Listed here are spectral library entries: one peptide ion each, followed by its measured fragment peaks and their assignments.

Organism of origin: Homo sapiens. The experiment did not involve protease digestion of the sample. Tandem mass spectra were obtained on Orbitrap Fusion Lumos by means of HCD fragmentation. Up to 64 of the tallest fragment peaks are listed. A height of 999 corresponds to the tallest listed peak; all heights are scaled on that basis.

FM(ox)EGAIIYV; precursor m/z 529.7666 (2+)
1) 118.0864 ... 103 <y1>
2) 120.0809 ... 120 <immonium F>
3) 129.1023 ... 71
4) 132.1019 ... 49
5) 136.0757 ... 999 <immonium Y>
6) 143.1180 ... 26
7) 173.1284 ... 253
8) 187.1077 ... 35
9) 187.1440 ... 86
10) 199.1808 ... 39
11) 201.1234 ... 91
12) 205.1185 ... 39
13) 214.0861 ... 39
14) 215.1391 ... 46
15) 233.1645 ... 26
16) 235.1443 ... 45
17) 242.1499 ... 25 <internal GAI>
18) 243.1337 ... 23
19) 249.1602 ... 50 <internal IY-CO>
20) 264.1232 ... 30
21) 277.0851 ... 38 <internal M(ox)E>
22) 277.1544 ... 37 <internal IY>
23) 279.1702 ... 25
24) 281.1496 ... 422 <y2>
25) 281.1669 ... 20
26) 284.1395 ... 35
27) 295.1114 ... 54 <b2>
28) 334.1064 ... 25 <internal M(ox)EG>
29) 353.1815 ... 35
30) 371.1922 ... 31 <internal EGAI>
31) 405.1440 ... 42 <internal M(ox)EGA>
32) 411.1374 ... 24
33) 424.1540 ... 36 <b3>
34) 481.1753 ... 29 <b4>
35) 485.2873 ... 30
36) 488.2137 ... 36 <b5-CH4SO>
37) 500.2505 ... 31
38) 507.1898 ... 21
39) 518.2260 ... 37
40) 518.2646 ... 20
41) 524.2168 ... 46 <a5>
42) 534.2019 ... 35 <b5-H2O>
43) 552.2128 ... 163 <b5>
44) 601.2988 ... 139 <b6-CH4SO>
45) 613.4391 ... 28
46) 616.3652 ... 21
47) 620.2731 ... 72
48) 637.3013 ... 168 <a6>
49) 647.2858 ... 44 <b6-H2O>
50) 665.2964 ... 353 <b6>
51) 714.3827 ... 98 <b7-CH4SO>
52) 729.4054 ... 31
53) 733.3611 ... 33
54) 743.4847 ... 29
55) 745.4083 ... 37
56) 750.3859 ... 52 <a7>
57) 778.3807 ... 97 <b7>
58) 800.3600 ... 31
59) 826.3657 ... 39
60) 828.4784 ... 27
61) 843.4015 ... 31
62) 856.5224 ... 24
63) 857.5287 ... 145
64) 858.4922 ... 81
Confidence: high